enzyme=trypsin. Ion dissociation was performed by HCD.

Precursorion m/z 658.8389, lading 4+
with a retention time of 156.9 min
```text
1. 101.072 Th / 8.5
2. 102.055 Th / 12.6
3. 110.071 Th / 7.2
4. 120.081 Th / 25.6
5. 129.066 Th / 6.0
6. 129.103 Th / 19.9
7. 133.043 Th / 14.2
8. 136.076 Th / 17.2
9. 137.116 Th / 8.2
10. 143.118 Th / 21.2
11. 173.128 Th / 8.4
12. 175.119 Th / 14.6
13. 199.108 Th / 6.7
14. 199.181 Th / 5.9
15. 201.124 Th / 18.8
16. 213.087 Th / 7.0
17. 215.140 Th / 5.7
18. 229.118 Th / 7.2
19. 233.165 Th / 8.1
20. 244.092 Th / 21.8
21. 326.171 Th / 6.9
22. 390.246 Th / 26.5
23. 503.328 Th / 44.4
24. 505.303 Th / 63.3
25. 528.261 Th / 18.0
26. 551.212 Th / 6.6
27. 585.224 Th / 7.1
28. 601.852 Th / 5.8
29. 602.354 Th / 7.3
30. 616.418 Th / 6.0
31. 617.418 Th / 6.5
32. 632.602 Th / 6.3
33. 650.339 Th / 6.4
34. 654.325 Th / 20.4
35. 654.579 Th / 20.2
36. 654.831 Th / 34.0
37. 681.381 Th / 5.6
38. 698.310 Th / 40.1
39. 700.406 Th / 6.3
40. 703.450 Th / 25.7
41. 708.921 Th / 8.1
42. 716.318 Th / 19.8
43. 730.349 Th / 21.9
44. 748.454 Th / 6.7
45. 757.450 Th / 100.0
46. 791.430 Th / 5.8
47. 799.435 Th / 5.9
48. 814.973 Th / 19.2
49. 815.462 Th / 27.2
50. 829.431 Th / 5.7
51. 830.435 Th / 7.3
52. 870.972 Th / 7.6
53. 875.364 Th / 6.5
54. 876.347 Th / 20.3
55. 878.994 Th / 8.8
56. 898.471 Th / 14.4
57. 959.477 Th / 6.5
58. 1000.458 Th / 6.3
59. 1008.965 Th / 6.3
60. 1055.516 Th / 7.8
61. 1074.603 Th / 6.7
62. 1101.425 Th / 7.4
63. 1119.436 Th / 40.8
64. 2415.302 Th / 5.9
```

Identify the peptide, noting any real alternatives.
EDSRDLC[Carbamidomethyl]QDPTIKELESIISKR
Reliability: 99%
Other contenders: nothing close

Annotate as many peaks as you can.
mz,ion
175.119,y1
390.246,y3
503.328,y4
616.418,y5
703.450,y6
1074.603,y9
601.852,y10(2+)
708.921,y12(2+)
757.450,y13(2+)
505.303,y13(3+)
814.973,y14(2+)
878.994,y15(2+)
716.318,b6
876.347,b7
1119.436,b9
1008.965,b17(2+)
815.462,y7-NH3
700.406,y12-NH3(2+)
748.454,y13-H2O(2+)
585.224,b5-H2O
698.310,b6-H2O
1101.425,b9-H2O
551.212,b9-H2O(2+)
1000.458,b17-NH3(2+)
102.055,a1
654.325,parent-H2O(4+)
654.579,parent-NH3(4+)
173.128,int(SI-CO)
199.108,int(PT)
201.124,int(SI)
213.087,int(DP)
215.140,int(TI)
229.118,int(DL)
244.092,int(QD)
101.072,Q immonium
133.043,C(cam) immonium
602.354,y10(2+) 13C
654.831,parent-NH3(4+) 13C

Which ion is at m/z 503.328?
The signal at m/z 503.328 is annotated y4: the last 4 residues (ISKR), charge 1+.